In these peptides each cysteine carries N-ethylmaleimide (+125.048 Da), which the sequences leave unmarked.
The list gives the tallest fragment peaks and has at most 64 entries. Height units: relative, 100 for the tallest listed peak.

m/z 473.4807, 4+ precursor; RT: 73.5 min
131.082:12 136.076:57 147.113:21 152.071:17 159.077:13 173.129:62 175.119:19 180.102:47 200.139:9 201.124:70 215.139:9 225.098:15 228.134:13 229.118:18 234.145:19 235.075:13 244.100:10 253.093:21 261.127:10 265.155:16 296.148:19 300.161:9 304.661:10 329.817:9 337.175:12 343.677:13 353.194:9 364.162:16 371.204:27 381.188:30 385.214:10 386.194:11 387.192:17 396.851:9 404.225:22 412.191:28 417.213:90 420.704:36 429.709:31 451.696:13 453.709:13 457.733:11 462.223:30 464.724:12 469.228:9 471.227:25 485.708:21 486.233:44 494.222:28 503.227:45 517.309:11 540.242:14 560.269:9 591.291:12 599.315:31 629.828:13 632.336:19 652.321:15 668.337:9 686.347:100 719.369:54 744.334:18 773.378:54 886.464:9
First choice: KDHINYSM[+15.9949]LSSIDHSK (confidence 99%)
Precursor error: -0.2 ppm | Intensity explained: 60%
Matched peaks:
| m/z | ion |
|---|---|
| 147.113 | y(1) |
| 234.145 | y(2) |
| 371.204 | y(3) |
| 486.233 | y(4) |
| 599.315 | y(5) |
| 300.161 | y(5)++ |
| 686.347 | y(6) |
| 343.677 | y(6)++ |
| 773.378 | y(7) |
| 387.192 | y(7)++ |
| 886.464 | y(8) |
| 381.188 | b(3) |
| 304.661 | b(5)++ |
| 386.194 | b(6)++ |
| 429.709 | b(7)++ |
| 503.227 | b(8)++ |
| 469.228 | b(12)+++ |
| 668.337 | y(6)-H2O |
| 364.162 | b(3)-NH3 |
| 591.291 | b(5)-NH3 |
| 296.148 | b(5)-NH3++ |
| 420.704 | b(7)-H2O++ |
| 494.222 | b(8)-H2O++ |
| 353.194 | a(3) |
| 173.129 | int LS-CO |
| 200.139 | int IN-CO |
| 201.124 | int LS |
| 225.098 | int HS |
| 228.134 | int IN |
| 229.118 | int ID |
| 235.075 | int SM[+15.9949] |
| 253.093 | int DH |
| 261.127 | int M[+15.9949]L |
| 136.076 | imm Y |

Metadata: The sample derives from Drosophila melanogaster. The sample: strain: S2R+; material: cells; genotype: control knockdown (lacZ dsRNA). Proteolysis: trypsin. Mass spectrometer: Q Exactive Plus. Fragmentation method: HCD.